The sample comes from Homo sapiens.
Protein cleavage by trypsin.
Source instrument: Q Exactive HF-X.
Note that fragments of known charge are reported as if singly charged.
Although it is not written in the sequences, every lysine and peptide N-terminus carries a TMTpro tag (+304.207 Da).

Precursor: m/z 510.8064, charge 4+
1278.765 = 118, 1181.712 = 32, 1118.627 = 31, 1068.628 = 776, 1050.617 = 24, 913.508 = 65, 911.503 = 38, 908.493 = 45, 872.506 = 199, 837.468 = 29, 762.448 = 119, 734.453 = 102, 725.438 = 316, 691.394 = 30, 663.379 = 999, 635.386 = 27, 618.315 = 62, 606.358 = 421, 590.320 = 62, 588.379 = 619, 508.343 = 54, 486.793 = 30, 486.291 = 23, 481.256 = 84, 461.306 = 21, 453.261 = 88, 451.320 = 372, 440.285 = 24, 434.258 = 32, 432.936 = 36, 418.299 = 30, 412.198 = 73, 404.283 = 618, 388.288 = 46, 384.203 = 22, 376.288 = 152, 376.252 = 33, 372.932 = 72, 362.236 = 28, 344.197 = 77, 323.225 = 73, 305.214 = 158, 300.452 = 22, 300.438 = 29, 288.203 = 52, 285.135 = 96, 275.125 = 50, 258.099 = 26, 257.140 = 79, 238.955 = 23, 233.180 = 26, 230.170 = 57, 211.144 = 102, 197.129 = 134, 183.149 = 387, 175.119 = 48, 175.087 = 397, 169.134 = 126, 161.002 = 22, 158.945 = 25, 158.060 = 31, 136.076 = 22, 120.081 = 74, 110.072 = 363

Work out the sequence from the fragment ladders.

Precursor neutral mass is 2039.196 Da (m/z 510.8064, charge state 4+).

Reading the y ions from the C-terminus, with water plus a proton (19.018) as the start:
y1 451.320: +432.302 = K(+304.21)
y2 588.379: +137.059 = H
y3 725.438: +137.059 = H
y4 872.506: +147.068 = F
y6 1068.628: +196.122 = maybe P + V; order not shown
y7 1181.712: +113.084 = L/I
y8 1278.765: +97.053 = P
Delta (MH+ - last y): 761.44 = a gap, not read here

b series (read from the N-terminus; start 1.007, a proton):
b1 404.283: +403.276 = V with the terminal +304.21
b(n) 606.358: +202.075 = maybe A + M, or C + V, or D + S; order not shown
b(n) 663.379: +57.021 = G
b(n) 762.448: +99.069 = V

These singly charged ions give only part of the sequence: V[202.075 Da]GVPL[196.122 Da]FHHK. Read L as L or I.

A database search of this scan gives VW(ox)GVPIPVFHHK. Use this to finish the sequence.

202.075 = W(ox) (calculated 202.074)
196.122 = PV (calculated 196.121)
The whole peptide comes to 2039.197 Da, against 2039.196 measured.

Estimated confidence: fairly confident
Peak identities: immonium H (110.072), immonium F (120.081), int(VP-28) (169.134), int(PI-28) (183.149), int(VP) (197.129), int(PI) (211.144), int(FH-28) (257.140), int(HH) (275.125), int(FH) (285.135), tag ion (305.214), int(PVF) (344.197), a1 (376.288), int(VFH) (384.203), b1 (404.283), y1 (451.320), int(PVFH) (481.256), y5^2 (486.291), y2 (588.379), b2 (606.358), int(PVFHH) (618.315), a3 (635.386), b3 (663.379), int(PIPVFH) (691.394), y3 (725.438), a4 (734.453), b4 (762.448), y4 (872.506), y6 (1068.628), y7 (1181.712), y8 (1278.765)